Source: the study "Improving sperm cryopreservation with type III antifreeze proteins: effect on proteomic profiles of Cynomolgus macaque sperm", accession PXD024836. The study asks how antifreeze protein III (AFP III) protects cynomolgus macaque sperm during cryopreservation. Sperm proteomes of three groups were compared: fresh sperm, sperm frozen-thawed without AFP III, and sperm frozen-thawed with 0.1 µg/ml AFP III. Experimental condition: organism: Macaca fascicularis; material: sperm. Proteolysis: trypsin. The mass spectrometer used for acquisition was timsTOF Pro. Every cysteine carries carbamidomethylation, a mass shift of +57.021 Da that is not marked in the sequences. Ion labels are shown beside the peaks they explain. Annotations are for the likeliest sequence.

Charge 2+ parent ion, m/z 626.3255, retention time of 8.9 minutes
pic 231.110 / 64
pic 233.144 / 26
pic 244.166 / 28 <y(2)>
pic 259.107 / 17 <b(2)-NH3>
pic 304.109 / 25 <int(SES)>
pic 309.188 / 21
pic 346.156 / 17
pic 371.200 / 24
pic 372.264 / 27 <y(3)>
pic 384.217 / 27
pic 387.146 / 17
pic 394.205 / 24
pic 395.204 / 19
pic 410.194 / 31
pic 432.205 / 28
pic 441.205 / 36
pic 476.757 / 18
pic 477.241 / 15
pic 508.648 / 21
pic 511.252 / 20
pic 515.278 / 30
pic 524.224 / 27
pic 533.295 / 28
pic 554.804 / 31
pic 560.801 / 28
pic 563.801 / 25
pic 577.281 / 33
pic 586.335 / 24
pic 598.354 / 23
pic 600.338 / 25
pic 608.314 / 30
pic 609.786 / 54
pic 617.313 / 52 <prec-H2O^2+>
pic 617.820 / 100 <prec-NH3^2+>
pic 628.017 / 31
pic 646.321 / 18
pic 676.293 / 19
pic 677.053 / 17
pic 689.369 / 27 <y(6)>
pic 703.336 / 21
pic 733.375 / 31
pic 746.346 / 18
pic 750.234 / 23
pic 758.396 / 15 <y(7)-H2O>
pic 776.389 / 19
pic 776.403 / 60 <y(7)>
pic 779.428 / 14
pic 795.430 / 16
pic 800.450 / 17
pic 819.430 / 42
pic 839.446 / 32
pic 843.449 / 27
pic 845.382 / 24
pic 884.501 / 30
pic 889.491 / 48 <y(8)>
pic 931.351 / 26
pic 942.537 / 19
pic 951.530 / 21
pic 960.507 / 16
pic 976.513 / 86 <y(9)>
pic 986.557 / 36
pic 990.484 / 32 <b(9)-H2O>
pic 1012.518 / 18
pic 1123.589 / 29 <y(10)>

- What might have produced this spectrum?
  QFSISESTKPK
Assignment confidence: firm, 99%
Competing matches: none in contention

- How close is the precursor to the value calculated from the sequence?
  The m/z calculates to 626.3326, so the error is -11.4 ppm.

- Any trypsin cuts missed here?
  None present.

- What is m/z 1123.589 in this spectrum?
  The ion observed at m/z 1123.589 is y(10). It represents the last 10 residues (FSISESTKPK), charge 1+.

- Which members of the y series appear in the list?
  y2, y3, y6, y7, y8, y9 and y10.